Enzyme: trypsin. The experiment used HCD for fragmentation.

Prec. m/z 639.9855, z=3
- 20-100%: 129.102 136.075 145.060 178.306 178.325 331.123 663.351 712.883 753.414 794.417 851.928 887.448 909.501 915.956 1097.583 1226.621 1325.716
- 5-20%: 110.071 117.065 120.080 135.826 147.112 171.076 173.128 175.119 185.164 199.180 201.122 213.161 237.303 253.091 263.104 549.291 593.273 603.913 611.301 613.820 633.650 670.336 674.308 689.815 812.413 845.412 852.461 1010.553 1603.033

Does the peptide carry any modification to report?
Negative.

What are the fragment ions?
117.065: a2 | 120.080: immonium F | 129.102: y1-H2O | 136.075: immonium Y | 145.060: b2 | 147.112: y1 | 331.123: b4 | 549.291: y10²⁺ | 613.820: y11²⁺ | 663.351: y12²⁺ | 674.308: b7-H2O | 712.883: y13²⁺ | 753.414: y6 | 794.417: y14²⁺ | 851.928: y15²⁺ | 887.448: y16²⁺ | 909.501: y8 | 915.956: y17²⁺ | 1010.553: y9 | 1097.583: y10 | 1226.621: y11

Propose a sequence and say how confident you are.
SGADYVVESTGVFTTKEK - high

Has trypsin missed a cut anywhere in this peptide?
Missed cleavage count: 1; located after K16.

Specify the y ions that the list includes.
y1, y6, y8, y9, y10, y11, y12, y13, y14, y15, y16 and y17.

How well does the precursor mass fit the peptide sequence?
Against the calculated m/z of 639.9862, the error is -1.1 ppm.

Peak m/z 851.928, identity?
The identity of the m/z 851.928 peak is y15²⁺: the last 15 residues (DYVVESTGVFTTKEK), charge 2+.